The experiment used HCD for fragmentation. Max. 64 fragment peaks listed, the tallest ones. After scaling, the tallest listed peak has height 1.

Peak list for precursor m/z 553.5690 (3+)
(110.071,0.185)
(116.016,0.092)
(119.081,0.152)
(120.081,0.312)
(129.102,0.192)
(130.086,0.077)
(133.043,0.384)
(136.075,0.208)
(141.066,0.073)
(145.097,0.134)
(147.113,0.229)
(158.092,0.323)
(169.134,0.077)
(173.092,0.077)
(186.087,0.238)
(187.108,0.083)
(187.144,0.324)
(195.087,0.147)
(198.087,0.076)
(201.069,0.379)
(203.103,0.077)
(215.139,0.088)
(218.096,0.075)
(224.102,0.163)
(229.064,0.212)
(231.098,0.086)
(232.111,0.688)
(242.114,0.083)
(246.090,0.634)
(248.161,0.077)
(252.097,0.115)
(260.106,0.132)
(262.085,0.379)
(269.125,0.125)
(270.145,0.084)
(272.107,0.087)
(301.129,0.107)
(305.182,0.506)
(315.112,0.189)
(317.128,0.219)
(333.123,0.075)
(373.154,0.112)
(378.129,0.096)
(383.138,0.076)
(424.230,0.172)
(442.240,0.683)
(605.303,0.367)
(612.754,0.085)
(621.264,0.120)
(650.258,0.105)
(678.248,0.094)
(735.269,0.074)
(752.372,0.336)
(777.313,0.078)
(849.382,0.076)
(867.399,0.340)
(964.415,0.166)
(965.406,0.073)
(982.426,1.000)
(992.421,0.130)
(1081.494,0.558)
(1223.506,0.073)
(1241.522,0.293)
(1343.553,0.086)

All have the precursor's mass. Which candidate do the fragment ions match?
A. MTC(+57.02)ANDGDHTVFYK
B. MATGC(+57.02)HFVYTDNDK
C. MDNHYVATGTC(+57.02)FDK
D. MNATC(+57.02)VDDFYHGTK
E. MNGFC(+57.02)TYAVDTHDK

MNATC(+57.02)VDDFYHGTK, option D. Totals of matched b and y ions: 2 for A, 1 for B, 1 for C, 13 for D and 2 for E.

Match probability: 99%
Matched peaks: [(147.113, "y1"), (248.161, "y2"), (305.182, "y3"), (442.240, "y4"), (605.303, "y5"), (752.372, "y6"), (867.399, "y7"), (982.426, "y8"), (1081.494, "y9"), (1241.522, "y10"), (621.264, "y10++"), (246.090, "b2"), (317.128, "b3"), (129.102, "y1-H2O"), (130.086, "y1-NH3"), (424.230, "y4-H2O"), (849.382, "y7-H2O"), (964.415, "y8-H2O"), (965.406, "y8-NH3"), (1223.506, "y10-H2O"), (612.754, "y10-NH3++"), (229.064, "b2-NH3"), (218.096, "a2"), (145.097, "internal-AT-CO"), (158.092, "internal-NA-CO"), (173.092, "internal-AT"), (186.087, "internal-NA"), (195.087, "internal-HG"), (232.111, "internal-C(+57.02)V-CO"), (260.106, "internal-C(+57.02)V"), (262.085, "internal-TC(+57.02)"), (301.129, "internal-YH"), (315.112, "internal-ATC(+57.02)-H2O"), (333.123, "internal-ATC(+57.02)"), (378.129, "internal-DDF"), (110.071, "imm. H"), (120.081, "imm. F"), (133.043, "imm. C(cam)"), (136.075, "imm. Y")]